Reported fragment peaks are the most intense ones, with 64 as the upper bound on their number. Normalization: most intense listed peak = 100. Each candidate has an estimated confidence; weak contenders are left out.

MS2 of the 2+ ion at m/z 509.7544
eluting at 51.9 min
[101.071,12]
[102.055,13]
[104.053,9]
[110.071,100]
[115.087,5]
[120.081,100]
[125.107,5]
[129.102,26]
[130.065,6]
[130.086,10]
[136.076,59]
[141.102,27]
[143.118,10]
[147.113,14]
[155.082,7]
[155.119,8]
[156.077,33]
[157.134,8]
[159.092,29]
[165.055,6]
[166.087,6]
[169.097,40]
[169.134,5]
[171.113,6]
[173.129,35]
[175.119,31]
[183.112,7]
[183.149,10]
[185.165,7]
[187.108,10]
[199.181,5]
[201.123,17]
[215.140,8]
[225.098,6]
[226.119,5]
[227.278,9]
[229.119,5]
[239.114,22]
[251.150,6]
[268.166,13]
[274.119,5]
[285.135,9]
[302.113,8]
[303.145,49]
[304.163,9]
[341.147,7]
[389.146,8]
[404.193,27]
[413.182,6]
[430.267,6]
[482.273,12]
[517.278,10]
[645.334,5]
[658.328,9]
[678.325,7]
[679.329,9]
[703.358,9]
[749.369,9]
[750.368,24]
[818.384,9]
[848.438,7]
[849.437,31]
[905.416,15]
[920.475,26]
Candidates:
1. LSDWITHF, 50%
2. LSDWLTHF, 50%
The sequence fits with Ile and with Leu.
Neutral mass: 1017.494 Da
Assigned peaks (best match): 110.071: imm(H) | 120.081: imm(F) | 159.092: imm(W) | 166.087: y1 | 173.129: a2 | 183.112: b2-H2O | 201.123: b2 | 285.135: y2-H2O | 303.145: y2 | 389.146: int SDW | 404.193: y3 | 517.278: y4 | 703.358: y5 | 818.384: y6 | 905.416: y7

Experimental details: Digestion of the proteins employed trypsin. MS/MS fragmentation: HCD.